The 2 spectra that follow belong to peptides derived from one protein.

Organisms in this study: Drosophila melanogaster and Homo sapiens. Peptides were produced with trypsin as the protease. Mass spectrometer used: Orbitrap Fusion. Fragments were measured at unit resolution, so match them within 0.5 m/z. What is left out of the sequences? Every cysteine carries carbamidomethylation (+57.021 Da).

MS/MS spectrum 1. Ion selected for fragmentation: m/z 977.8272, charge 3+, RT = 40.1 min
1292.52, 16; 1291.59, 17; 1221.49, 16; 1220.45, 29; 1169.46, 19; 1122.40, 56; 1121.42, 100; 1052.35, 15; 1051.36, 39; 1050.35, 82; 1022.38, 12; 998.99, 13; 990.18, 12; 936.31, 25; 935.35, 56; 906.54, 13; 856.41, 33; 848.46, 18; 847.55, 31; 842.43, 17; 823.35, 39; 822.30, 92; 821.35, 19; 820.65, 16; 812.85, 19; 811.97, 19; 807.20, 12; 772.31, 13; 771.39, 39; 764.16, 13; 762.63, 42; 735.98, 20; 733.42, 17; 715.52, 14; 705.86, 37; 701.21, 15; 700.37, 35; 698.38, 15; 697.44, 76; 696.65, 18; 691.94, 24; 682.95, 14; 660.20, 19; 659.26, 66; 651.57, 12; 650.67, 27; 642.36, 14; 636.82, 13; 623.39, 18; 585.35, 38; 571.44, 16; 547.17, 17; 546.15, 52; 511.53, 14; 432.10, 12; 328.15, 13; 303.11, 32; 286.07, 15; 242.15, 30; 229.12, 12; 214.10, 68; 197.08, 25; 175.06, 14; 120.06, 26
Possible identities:
1. QLPMVGPHFAANFMVAVADLYLNEQR (0.99)
Peak identities:
1292.52, 16 = y11 13C; 1291.59, 17 = y11; 1221.49, 16 = y10 13C; 1220.45, 29 = y10; 1169.46, 19 = ?; 1122.40, 56 = y9 13C; 1121.42, 100 = y9; 1052.35, 15 = ?; 1051.36, 39 = y8 13C; 1050.35, 82 = y8; 1022.38, 12 = ?; 998.99, 13 = b19 2+; 990.18, 12 = ?; 936.31, 25 = y7 13C; 935.35, 56 = y7; 906.54, 13 = ?; 856.41, 33 = b16 2+; 848.46, 18 = ?; 847.55, 31 = b16-H2O 2+; 842.43, 17 = b8-H2O; 823.35, 39 = y6 13C; 822.30, 92 = y6; 821.35, 19 = b15 2+ or y22 3+; 820.65, 16 = ?; 812.85, 19 = ?; 811.97, 19 = b15-H2O 2+; 807.20, 12 = ?; 772.31, 13 = ?; 771.39, 39 = b14 2+; 764.16, 13 = ?; 762.63, 42 = ?; 735.98, 20 = ?; 733.42, 17 = ?; 715.52, 14 = ?; 705.86, 37 = b13 2+; 701.21, 15 = ?; 700.37, 35 = ?; 698.38, 15 = ?; 697.44, 76 = ?; 696.65, 18 = ?; 691.94, 24 = ?; 682.95, 14 = ?; 660.20, 19 = y5 13C; 659.26, 66 = y5; 651.57, 12 = ?; 650.67, 27 = ?; 642.36, 14 = ?; 636.82, 13 = ?; 623.39, 18 = ?; 585.35, 38 = ?; 571.44, 16 = ?; 547.17, 17 = y4 13C; 546.15, 52 = y4; 511.53, 14 = ?; 432.10, 12 = y3; 328.15, 13 = ?; 303.11, 32 = y2; 286.07, 15 = y2-NH3; 242.15, 30 = b2; 229.12, 12 = ?; 214.10, 68 = a2; 197.08, 25 = ?; 175.06, 14 = y1; 120.06, 26 = imm. F

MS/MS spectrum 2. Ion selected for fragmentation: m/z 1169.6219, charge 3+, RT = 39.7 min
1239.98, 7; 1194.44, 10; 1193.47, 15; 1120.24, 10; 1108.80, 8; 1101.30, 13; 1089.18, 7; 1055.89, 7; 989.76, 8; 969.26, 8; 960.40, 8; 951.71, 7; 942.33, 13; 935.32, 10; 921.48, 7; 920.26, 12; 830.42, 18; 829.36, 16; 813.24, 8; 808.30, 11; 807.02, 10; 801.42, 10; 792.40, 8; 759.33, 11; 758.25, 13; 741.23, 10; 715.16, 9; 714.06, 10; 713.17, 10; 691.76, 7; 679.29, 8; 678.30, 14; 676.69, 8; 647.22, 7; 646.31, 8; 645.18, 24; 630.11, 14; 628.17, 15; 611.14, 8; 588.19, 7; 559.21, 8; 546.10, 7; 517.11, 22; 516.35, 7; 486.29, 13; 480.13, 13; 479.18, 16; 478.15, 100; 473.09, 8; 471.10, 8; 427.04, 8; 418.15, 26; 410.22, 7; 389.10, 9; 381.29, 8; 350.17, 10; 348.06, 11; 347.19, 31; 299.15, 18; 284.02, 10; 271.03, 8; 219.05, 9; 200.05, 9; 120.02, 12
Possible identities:
1. FAQAVQIALSSNCITNQIQLLCLLESLPPHK (0.99)
Peak identities:
1239.98, 7 = y21 2+; 1194.44, 10 = y10 13C; 1193.47, 15 = y10; 1120.24, 10 = ?; 1108.80, 8 = ?; 1101.30, 13 = ?; 1089.18, 7 = ?; 1055.89, 7 = ?; 989.76, 8 = ?; 969.26, 8 = ?; 960.40, 8 = ?; 951.71, 7 = ?; 942.33, 13 = b9; 935.32, 10 = ?; 921.48, 7 = ?; 920.26, 12 = y8; 830.42, 18 = ?; 829.36, 16 = b8; 813.24, 8 = ?; 808.30, 11 = ?; 807.02, 10 = ?; 801.42, 10 = ?; 792.40, 8 = ?; 759.33, 11 = ?; 758.25, 13 = b7; 741.23, 10 = b7-NH3; 715.16, 9 = ?; 714.06, 10 = ?; 713.17, 10 = ?; 691.76, 7 = ?; 679.29, 8 = ?; 678.30, 14 = y6; 676.69, 8 = ?; 647.22, 7 = ?; 646.31, 8 = b6 13C; 645.18, 24 = b6; 630.11, 14 = ?; 628.17, 15 = b6-NH3; 611.14, 8 = ?; 588.19, 7 = ?; 559.21, 8 = ?; 546.10, 7 = ?; 517.11, 22 = b5; 516.35, 7 = ?; 486.29, 13 = ?; 480.13, 13 = ?; 479.18, 16 = y4 13C; 478.15, 100 = y4; 473.09, 8 = ?; 471.10, 8 = ?; 427.04, 8 = ?; 418.15, 26 = b4; 410.22, 7 = ?; 389.10, 9 = ?; 381.29, 8 = ?; 350.17, 10 = ?; 348.06, 11 = ?; 347.19, 31 = b3; 299.15, 18 = ?; 284.02, 10 = y2; 271.03, 8 = ?; 219.05, 9 = b2; 200.05, 9 = ?; 120.02, 12 = imm. F

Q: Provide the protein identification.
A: Integrator complex subunit 15 (IntS15, Q9VPF9, Drosophila melanogaster).

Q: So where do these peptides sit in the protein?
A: QLPMVGPHFAANFMVAVADLYLNEQR (178-203), FAQAVQIALSSNCITNQIQLLCLLESLPPHK (332-362).

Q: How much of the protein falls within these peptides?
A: The peptides cover 57 of the 373 residues, i.e. 15%.